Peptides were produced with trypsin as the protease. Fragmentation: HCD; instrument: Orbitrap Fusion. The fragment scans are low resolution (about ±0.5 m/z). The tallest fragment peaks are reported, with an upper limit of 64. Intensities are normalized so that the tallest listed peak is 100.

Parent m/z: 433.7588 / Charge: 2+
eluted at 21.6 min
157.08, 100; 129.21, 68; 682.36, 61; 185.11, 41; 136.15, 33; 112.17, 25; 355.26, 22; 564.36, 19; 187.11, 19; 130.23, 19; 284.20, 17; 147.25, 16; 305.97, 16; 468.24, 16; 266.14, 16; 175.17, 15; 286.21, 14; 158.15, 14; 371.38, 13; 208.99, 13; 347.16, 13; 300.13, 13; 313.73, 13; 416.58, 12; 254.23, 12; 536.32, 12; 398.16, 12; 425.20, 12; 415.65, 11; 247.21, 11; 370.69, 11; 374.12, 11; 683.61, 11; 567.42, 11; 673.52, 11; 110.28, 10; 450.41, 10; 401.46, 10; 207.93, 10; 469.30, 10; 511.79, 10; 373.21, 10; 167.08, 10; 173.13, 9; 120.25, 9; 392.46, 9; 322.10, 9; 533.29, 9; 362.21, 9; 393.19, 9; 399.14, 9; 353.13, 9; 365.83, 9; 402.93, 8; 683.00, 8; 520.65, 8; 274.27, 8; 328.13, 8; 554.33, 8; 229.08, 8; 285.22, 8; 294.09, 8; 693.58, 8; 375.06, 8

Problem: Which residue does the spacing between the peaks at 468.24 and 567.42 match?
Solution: The difference is 99.18, which corresponds to valine (V), residue mass 99.07.

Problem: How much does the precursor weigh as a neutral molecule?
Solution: Applying (m/z − 1.00728) × 2 yields 865.503 Da.

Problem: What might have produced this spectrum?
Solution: ALDVIAHK [99%]

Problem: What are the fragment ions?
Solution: 129.21 (y1-H2O), 157.08 (a2), 167.08 (b2-H2O), 185.11 (b2), 266.14 (y2-H2O), 284.20 (y2), 300.13 (b3), 355.26 (y3), 468.24 (y4), 567.42 (y5), 682.36 (y6)

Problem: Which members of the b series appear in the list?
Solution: b2 and b3.

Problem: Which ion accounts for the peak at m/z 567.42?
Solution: It is y5 at m/z 567.42: the last 5 residues (VIAHK), charge 1+.

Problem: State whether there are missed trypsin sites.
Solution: Missed cleavages: none.